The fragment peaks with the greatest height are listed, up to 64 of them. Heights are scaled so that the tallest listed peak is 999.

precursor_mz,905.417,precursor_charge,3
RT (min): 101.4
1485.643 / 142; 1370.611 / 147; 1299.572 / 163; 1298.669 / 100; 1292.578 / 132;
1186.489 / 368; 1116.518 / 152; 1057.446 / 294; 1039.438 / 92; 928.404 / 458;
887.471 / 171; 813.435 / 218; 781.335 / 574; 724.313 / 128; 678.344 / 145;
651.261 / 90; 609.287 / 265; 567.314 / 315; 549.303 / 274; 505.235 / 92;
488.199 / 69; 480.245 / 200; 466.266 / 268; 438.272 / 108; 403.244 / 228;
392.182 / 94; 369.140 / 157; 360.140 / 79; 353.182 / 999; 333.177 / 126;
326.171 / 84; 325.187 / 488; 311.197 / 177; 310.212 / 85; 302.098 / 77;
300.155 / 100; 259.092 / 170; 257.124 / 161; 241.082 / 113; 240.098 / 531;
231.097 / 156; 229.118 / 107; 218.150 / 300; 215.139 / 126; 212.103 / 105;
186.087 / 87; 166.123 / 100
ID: (-17.03)-QQILTEEQYLDALEEFGDEFDAK 0.99
Theoretical neutral mass: 2713.2283 Da
Explained intensity: 80%
Protein match: DNA-directed RNA polymerase subunit beta' (rpoC, P0A8T8)
Protein positions: 157-179
Order not shown by the fragments: Q1-Q2, E6-Y9, A22-K23
Peak labels:
1485.643 / 142 (y13); 1370.611 / 147 (y12); 1299.572 / 163 (y11); 1298.669 / 100 (none); 1292.578 / 132 (none);
1186.489 / 368 (y10); 1116.518 / 152 (b9); 1057.446 / 294 (y9); 1039.438 / 92 (y9-H2O); 928.404 / 458 (y8);
887.471 / 171 (none); 813.435 / 218 (none); 781.335 / 574 (y7); 724.313 / 128 (y6); 678.344 / 145 (b6-H2O);
651.261 / 90 (none); 609.287 / 265 (y5); 567.314 / 315 (b5); 549.303 / 274 (b5-H2O); 505.235 / 92 (none);
488.199 / 69 (int. TEEQ); 480.245 / 200 (y4); 466.266 / 268 (b4); 438.272 / 108 (a4); 403.244 / 228 (none);
392.182 / 94 (int. YLD); 369.140 / 157 (none); 360.140 / 79 (int. TEE); 353.182 / 999 (b3); 333.177 / 126 (y3);
326.171 / 84 (none); 325.187 / 488 (a3); 311.197 / 177 (none); 310.212 / 85 (none); 302.098 / 77 (int. GDE);
300.155 / 100 (int. LDA); 259.092 / 170 (int. EE); 257.124 / 161 (none); 241.082 / 113 (int. EE-H2O); 240.098 / 531 (b2);
231.097 / 156 (int. TE); 229.118 / 107 (int. LD); 218.150 / 300 (y2); 215.139 / 126 (int. LT); 212.103 / 105 (a2);
186.087 / 87 (none); 166.123 / 100 (none)

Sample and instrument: The sample is from Escherichia coli. Experimental condition: run type: fraction series; strain: K12; material: affinity pull-down eluate from cell lysate; genotype: SPA-tagged nusG; treatment: anti-FLAG pull-down, bait NusG; extract: sulfo-SDA crosslinked tryptic peptides, peptide size exclusion fraction; fraction: SEC fraction 07. The digestion used trypsin. Spectrometer: Orbitrap Fusion Lumos.